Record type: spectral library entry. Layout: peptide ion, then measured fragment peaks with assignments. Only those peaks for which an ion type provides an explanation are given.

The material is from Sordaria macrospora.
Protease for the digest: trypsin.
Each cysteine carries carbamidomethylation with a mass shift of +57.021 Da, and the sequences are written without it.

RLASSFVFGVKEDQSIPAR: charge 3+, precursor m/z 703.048
175.119,222 [y1]
326.183,113 [y3-NH3]
343.208,420 [y3]
446.240,70 [b8-NH3++]
515.294,102 [b5]
543.330,216 [y5]
661.365,56 [b12++]
662.363,435 [b6]
671.381,396 [y6]
697.380,232 [parent-NH3+++]
718.881,73 [b13++]
733.437,167 [a7]
761.425,456 [b7]
786.410,574 [y7]
817.422,322 [b15-H2O++]
880.504,129 [a8]
897.447,62 [y8-H2O]
908.498,257 [b8]
915.453,999 [y8]
937.529,79 [a9]
958.495,213 [b18-NH3++]
965.516,712 [b9]
1036.592,537 [a10]
1043.546,923 [y9]
1064.584,647 [b10]
1199.647,314 [y11]
1346.712,93 [y12]
Estimated confidence: confident

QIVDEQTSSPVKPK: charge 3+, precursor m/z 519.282
129.102,528 [y1-H2O]
147.113,80 [y1]
169.134,161 [int(PV-CO)]
185.092,74 [int(SP)]
197.129,702 [int(PV)]
214.155,402 [a2]
215.102,168 [int(VD)]
217.082,75 [int(DE-CO)]
224.138,123 [b2-H2O]
225.123,64 [b2-NH3]
226.155,177 [y2-H2O]
228.171,58 [int(VK)]
240.097,79 [int(EQ-H2O)]
242.148,98 [b2]
244.165,626 [y2]
245.077,160 [int(DE)]
258.108,68 [int(EQ)]
284.160,83 [int(SPV)]
284.694,136 [y5++]
323.207,136 [b3-H2O]
324.191,86 [b3-NH3]
325.223,441 [int(PVK)]
344.145,65 [int(VDE)]
371.191,76 [int(SSPV)]
372.260,238 [y3]
373.134,120 [int(DEQ)]
412.255,83 [int(SPVK)]
438.234,258 [b4-H2O]
439.220,73 [b4-NH3]
471.329,102 [y4]
474.186,67 [int(DEQT)]
567.279,305 [b5-H2O]
568.381,999 [y5]
585.288,95 [b5]
599.305,38 [y11-H2O++]
655.413,511 [y6]
695.337,315 [b6-H2O]
713.341,96 [b6]
742.445,635 [y7]
796.380,72 [b7-H2O]
843.490,595 [y8]
954.528,38 [y9-NH3]
971.548,38 [y9]
1215.626,213 [y11]
1314.680,46 [y12]
Estimated confidence: confident

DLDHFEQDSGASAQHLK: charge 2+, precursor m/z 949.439
147.113,90 [y1]
201.123,159 [a2]
223.155,72 [int(HL-CO)]
251.150,280 [int(HL)]
253.094,158 [int(DH)]
260.197,183 [y2]
285.135,116 [int(HF)]
366.179,66 [int(LDH)]
397.255,598 [y3]
453.210,548 [a4]
481.205,999 [b4]
525.317,158 [y4]
596.351,100 [y5]
600.278,460 [a5]
628.271,642 [b5]
683.383,302 [y6]
757.314,534 [b6]
777.873,122 [y14++]
885.369,256 [b7]
898.471,731 [y9]
940.934,453 [parent-NH3++]
1000.402,460 [b8]
1013.504,507 [y10]
1124.531,232 [y11-NH3]
1141.577,264 [y11]
1215.485,287 [b11]
1252.583,64 [y12-H2O]
1253.582,207 [y12-NH3]
1270.593,979 [y12]
1285.519,69 [b12-NH3]
1417.650,291 [y13]
1484.618,90 [b14-NH3]
1501.619,130 [b14]
Estimated confidence: confident

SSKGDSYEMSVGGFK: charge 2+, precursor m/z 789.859
120.081,77 [Imm-F]
129.102,999 [y1-H2O]
130.086,60 [y1-NH3]
136.076,23 [Imm-Y]
147.076,30 [a2]
147.112,124 [y1]
175.071,35 [b2]
198.124,32 [int(SK-H2O)]
216.134,127 [int(SK)]
285.154,51 [b3-H2O]
294.181,70 [y2]
301.149,56 [int(KGD)]
303.168,47 [b3]
342.176,63 [b4-H2O]
351.203,80 [y3]
360.188,71 [b4]
388.181,22 [int(SKGD)]
408.224,376 [y4]
457.204,25 [b5-H2O]
475.215,134 [b5]
507.293,114 [y5]
544.237,23 [b6-H2O]
562.243,31 [b6]
594.324,194 [y6]
693.817,15 [y13-H2O++]
694.313,31 [y13-NH3++]
702.826,426 [y13++]
725.368,206 [y7]
737.328,12 [y14-H2O++]
746.343,88 [y14++]
780.852,79 [parent-H2O++]
854.407,214 [y8]
985.389,30 [b9]
1017.475,224 [y9]
1054.412,29 [b10-H2O]
1072.417,23 [b10]
1104.500,330 [y10]
1171.488,19 [b11]
1201.507,16 [y11-H2O]
1219.530,226 [y11]
1228.501,12 [b12]
1258.530,83 [y12-H2O]
1276.551,895 [y12]
1404.641,65 [y13]
Estimated confidence: confident

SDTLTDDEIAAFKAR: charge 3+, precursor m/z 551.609
120.081,82 [Imm-F]
175.071,144 [a2]
175.118,84 [y1]
187.144,303 [int(TL-CO)]
189.087,43 [int(DT-CO)]
197.129,25 [int(TL-H2O)]
199.072,24 [int(DT-H2O)]
203.066,289 [b2]
215.139,128 [int(TL)]
217.082,107 [int(DT)]
231.061,34 [int(DD)]
245.075,74 [int(DE)]
246.156,76 [y2]
276.120,29 [a3]
286.103,187 [b3-H2O]
304.113,192 [b3]
314.099,19 [int(TDD-H2O)]
332.108,106 [int(TDD)]
332.201,29 [y6++]
358.160,32 [int(DEI)]
360.102,73 [int(DDE)]
374.251,103 [y3]
399.186,40 [b4-H2O]
461.151,151 [int(TDDE)]
473.186,16 [int(DDEI)]
504.295,16 [y4-NH3]
510.776,44 [y9++]
521.319,201 [y4]
568.288,63 [y10++]
592.357,427 [y5]
646.369,36 [y6-NH3]
663.393,999 [y6]
725.881,18 [y13++]
730.288,15 [b7-H2O]
776.479,357 [y7]
859.334,43 [b8-H2O]
905.522,166 [y8]
1020.551,198 [y9]
1135.576,183 [y10]
1236.629,500 [y11]
Estimated confidence: confident